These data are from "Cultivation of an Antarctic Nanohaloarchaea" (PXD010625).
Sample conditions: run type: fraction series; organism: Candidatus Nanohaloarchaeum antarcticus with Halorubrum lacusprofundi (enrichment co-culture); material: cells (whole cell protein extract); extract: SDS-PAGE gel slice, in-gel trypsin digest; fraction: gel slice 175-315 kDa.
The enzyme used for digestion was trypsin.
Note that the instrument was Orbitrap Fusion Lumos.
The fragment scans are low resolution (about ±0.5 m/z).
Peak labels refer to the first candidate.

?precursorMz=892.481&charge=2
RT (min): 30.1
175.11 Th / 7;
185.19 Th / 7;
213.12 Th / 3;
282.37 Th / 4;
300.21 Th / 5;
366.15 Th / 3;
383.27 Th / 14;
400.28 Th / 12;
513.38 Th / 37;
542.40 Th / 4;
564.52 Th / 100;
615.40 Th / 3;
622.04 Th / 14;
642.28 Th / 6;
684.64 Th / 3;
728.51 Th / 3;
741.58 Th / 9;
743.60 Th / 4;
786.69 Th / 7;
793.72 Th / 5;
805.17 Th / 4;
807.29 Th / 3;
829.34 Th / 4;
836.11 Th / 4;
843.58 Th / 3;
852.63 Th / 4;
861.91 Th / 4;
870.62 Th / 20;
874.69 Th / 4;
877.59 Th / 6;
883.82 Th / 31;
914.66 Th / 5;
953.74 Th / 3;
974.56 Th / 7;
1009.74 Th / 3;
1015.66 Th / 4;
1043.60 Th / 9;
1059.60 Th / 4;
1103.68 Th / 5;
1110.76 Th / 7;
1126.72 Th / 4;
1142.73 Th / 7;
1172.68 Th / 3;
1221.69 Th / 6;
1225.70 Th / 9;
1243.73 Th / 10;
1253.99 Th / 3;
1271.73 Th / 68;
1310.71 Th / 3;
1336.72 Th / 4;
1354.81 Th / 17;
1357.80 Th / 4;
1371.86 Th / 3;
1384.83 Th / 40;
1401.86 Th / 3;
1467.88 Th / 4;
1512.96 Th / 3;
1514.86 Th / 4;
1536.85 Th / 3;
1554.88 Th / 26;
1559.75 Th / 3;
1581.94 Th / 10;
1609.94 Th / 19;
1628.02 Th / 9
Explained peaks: y1 175.11, y3 400.28, y4 513.38, y6 741.58, y7 870.62, y9²⁺ 564.52, y10²⁺ 622.04, y11 1371.86, y13²⁺ 786.69, y14²⁺ 836.11, b2 213.12, b3 300.21, b5 542.40, b8 914.66, b9 1043.60, b10 1142.73, b11 1271.73, b12 1384.83, b14 1609.94, y3-NH3 383.27, y7-H2O 852.63, y9-NH3 1110.76, y10-NH3 1225.70, y11-NH3 1354.81, y12-NH3 1467.88, y13-NH3 1554.88, b3-H2O 282.37, a2 185.19, a9 1015.66, a11 1243.73, a14 1581.94, prec-H2O²⁺ 883.82
What it could be:
* IVSIEDTREVELPQR (0.99)
Modified residues: none | Share of listed intensity explained: 80% | Cleavages seen: 12 of 14 | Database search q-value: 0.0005